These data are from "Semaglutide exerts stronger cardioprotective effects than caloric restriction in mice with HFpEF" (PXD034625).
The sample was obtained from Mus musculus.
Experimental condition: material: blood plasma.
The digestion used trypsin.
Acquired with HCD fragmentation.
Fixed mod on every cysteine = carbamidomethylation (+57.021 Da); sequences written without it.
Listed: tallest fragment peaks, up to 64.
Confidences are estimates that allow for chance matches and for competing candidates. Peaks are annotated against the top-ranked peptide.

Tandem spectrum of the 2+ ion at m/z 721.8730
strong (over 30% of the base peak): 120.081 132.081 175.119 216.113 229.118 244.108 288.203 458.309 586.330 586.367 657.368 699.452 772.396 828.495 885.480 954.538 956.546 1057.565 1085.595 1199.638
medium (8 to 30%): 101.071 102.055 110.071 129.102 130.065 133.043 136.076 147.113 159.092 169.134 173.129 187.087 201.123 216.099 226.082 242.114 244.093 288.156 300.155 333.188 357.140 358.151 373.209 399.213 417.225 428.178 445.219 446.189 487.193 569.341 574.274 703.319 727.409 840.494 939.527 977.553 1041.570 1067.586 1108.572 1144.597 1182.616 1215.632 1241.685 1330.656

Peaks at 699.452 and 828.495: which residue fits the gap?
The gap equals 129.043 and corresponds to glutamate (E), which has a residue mass of 129.043.

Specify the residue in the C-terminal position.
R (arginine).

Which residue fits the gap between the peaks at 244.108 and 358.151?
gap=114.043; residue=asparagine (N); residue mass=114.043

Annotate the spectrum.
Q immonium (101.071) | E immonium (102.055) | W immonium (159.092) | y1 (175.119) | internal-NE-CO (216.099) | a2 (216.113) | internal-NE-H2O (226.082) | internal-NE (244.093) | b2 (244.108) | y2 (288.203) | b3 (358.151) | y4 (458.309) | b4 (487.193) | y5-NH3 (569.341) | y5 (586.367) | y6 (699.452) | y7 (828.495) | y8-NH3 (939.527) | y8 (956.546) | y9-H2O (1067.586) | y9 (1085.595) | y10-NH3 (1182.616) | y10 (1199.638)

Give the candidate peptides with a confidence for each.
#1 GWNEQELQGILR - 0.99